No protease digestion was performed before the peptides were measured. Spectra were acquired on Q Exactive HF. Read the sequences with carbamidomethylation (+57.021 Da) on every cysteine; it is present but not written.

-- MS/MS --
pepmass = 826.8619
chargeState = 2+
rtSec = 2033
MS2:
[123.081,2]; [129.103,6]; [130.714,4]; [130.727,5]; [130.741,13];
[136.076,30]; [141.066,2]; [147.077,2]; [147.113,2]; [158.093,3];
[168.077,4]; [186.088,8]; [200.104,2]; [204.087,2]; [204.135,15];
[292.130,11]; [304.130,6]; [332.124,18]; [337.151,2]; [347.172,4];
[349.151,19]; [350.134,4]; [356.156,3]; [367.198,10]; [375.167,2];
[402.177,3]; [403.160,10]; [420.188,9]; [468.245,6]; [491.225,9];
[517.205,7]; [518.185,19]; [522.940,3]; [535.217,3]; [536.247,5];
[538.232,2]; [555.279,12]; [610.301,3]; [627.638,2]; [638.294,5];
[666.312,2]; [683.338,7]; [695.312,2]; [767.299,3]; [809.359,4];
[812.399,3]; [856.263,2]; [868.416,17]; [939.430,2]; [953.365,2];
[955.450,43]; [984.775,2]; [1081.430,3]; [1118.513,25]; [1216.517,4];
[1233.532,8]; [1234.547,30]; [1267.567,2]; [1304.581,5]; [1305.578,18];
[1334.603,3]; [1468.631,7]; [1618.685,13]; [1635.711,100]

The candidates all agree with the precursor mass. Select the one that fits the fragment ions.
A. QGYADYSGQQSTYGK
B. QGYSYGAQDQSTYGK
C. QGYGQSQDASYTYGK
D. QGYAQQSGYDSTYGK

A, namely QGYADYSGQQSTYGK. b and y ions matched to peaks: 15 for A, 9 for B, 7 for C and 10 for D.

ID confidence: 0.99
Annotated peaks:
* 955.450 = y9
* 136.076 = Y immonium
* 1118.513 = y10
* 349.151 = b3
* 518.185 = b5-NH3
* 332.124 = b3-NH3
* 868.416 = y8
* 204.135 = y2
* 555.279 = y5
* 292.130 = internal-GYA
* 403.160 = b4-NH3
* 367.198 = y3
* 420.188 = b4
* 186.088 = b2
* 1233.532 = y11
* 517.205 = b5-H2O
* 683.338 = y6
* 468.245 = y4
* 129.103 = y1-H2O
* 1304.581 = y12
* 1216.517 = y11-NH3
* 350.134 = internal-YAD
* 168.077 = b2-H2O
* 767.299 = b7-H2O
* 535.217 = b5
* 1081.430 = b10-NH3
* 402.177 = b4-H2O
* 158.093 = a2
* 953.365 = b9-NH3
* 666.312 = y6-NH3
* 147.113 = y1